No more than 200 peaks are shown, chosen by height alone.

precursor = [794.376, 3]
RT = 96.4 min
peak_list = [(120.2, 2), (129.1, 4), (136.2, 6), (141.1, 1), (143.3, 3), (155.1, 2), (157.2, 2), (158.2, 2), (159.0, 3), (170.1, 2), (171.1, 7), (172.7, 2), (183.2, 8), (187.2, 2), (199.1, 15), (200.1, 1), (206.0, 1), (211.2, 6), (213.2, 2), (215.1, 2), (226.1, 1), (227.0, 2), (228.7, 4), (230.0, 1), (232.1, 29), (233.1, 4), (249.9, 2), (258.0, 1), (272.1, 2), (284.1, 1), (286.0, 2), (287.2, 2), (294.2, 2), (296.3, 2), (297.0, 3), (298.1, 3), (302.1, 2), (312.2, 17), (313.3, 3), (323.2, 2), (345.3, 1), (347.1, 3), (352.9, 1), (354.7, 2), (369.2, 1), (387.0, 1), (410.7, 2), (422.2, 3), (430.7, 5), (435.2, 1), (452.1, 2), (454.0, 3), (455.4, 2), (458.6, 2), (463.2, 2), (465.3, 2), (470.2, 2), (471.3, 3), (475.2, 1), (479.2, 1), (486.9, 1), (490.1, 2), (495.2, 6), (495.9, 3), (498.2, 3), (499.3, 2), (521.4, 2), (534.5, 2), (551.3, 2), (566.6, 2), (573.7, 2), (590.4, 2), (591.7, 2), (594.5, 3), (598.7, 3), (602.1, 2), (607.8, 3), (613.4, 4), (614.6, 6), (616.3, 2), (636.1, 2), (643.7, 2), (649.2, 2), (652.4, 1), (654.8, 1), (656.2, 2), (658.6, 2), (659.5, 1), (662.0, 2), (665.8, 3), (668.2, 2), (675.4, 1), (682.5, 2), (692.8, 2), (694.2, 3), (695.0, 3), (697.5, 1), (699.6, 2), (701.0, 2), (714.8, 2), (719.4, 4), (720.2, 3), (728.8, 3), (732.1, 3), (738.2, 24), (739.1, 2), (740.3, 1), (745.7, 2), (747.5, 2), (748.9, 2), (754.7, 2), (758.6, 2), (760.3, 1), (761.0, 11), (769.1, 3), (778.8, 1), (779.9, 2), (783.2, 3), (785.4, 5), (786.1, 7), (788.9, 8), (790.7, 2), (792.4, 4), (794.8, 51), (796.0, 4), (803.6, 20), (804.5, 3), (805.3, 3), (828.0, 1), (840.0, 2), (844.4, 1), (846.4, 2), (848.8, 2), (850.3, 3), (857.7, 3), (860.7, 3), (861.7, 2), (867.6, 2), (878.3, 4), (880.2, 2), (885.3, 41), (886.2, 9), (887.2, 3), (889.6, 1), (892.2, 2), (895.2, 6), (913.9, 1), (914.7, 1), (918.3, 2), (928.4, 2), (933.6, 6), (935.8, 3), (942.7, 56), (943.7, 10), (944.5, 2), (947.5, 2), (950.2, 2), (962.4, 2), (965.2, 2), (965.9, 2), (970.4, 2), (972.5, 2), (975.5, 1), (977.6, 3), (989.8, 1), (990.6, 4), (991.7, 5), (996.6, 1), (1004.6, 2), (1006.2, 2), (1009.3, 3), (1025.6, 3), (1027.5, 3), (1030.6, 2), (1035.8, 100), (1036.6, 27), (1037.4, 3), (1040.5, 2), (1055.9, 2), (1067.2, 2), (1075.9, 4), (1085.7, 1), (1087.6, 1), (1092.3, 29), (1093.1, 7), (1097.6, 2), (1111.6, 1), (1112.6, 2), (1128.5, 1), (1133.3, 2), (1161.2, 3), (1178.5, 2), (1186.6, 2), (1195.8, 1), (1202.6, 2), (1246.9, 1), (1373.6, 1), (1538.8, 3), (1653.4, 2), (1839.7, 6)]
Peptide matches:
1) TPIWDYMSALVDEERVEDGR (prob. 0.99)
Mods: none; Calculated mass: 2380.1005 Da; Intensity explained: 41%; Cleavages seen: 10 of 19; Measured neutral mass: 2380.106 Da; Order not shown by the fragments: S8-L10, V11-E17, G19-R20
Peak identities: 232.1 [y2], 347.1 [y3], 738.2 [y13^2+], 803.6 [y14^2+], 885.3 [y15^2+], 942.7 [y16^2+], 1035.8 [y17^2+], 1092.3 [y18^2+], 761.0 [y19^3+], 199.1 [b2], 312.2 [b3], 498.2 [b4], 613.4 [b5], 1178.5 [b10], 294.2 [b3-H2O], 171.1 [a2], 159.0 [W immonium]

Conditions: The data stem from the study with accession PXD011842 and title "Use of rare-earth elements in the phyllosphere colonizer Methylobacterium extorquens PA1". This one is from Methylorubrum extorquens PA1. The sample: strain: PA1; material: bacterial cells. For digestion, trypsin was used. Data were collected with HCD fragmentation on Orbitrap Fusion. The fragment scans are low resolution (about ±0.5 m/z).